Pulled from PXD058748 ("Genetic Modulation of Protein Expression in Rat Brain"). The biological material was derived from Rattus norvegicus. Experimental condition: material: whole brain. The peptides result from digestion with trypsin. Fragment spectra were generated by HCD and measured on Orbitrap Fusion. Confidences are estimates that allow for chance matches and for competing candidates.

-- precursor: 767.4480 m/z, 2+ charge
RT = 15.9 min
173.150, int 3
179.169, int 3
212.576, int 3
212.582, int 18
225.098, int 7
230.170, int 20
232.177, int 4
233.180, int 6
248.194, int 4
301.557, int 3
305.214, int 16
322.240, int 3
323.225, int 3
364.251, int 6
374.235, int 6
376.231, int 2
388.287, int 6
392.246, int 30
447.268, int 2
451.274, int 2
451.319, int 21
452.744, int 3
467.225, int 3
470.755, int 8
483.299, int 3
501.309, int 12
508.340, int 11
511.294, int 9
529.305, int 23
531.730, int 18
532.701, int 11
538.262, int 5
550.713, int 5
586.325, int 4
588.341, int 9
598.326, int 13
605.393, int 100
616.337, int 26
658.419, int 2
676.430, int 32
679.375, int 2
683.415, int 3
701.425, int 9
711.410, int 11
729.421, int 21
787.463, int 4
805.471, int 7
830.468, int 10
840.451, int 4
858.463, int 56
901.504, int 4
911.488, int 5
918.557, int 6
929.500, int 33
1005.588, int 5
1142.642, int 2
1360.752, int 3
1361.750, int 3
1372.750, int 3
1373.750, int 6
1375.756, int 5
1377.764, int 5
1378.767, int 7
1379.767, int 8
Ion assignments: 225.098 (HS internal), 305.214 (tag ion), 364.251 (a1+), 392.246 (b1+), 451.319 (y1+), 467.225 (HSLE internal), 501.309 (a2+), 508.340 (y2+), 511.294 (b2-H2O+), 529.305 (b2+), 588.341 (a3+), 598.326 (b3-H2O+), 605.393 (y3+), 616.337 (b3+), 658.419 (y4-H2O+), 676.430 (y4+), 701.425 (a4+), 711.410 (b4-H2O+), 729.421 (b4+), 787.463 (y5-H2O+), 805.471 (y5+), 830.468 (a5+), 840.451 (b5-H2O+), 858.463 (b5+), 901.504 (a6+), 911.488 (b6-H2O+), 918.557 (y6+), 929.500 (b6+), 1005.588 (y7+), 1142.642 (y8+)
Best candidate: (tmtpro)-SHSLEAPGK(tmtpro)
Estimated probability: 99%
Lower-ranked matches: -
PTMs: a TMTpro tag on the N-terminus and a TMTpro tag on K9
Elemental formula: C55[13C]14H114N14[15N]4O20
Calculated monoisotopic mass: 1532.8808 Da
Intensity explained: 72%
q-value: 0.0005
Protein: Disks large-associated protein 3 (Dlgap3, P97838)
Position in protein: 183-191
Order not shown by the fragments: none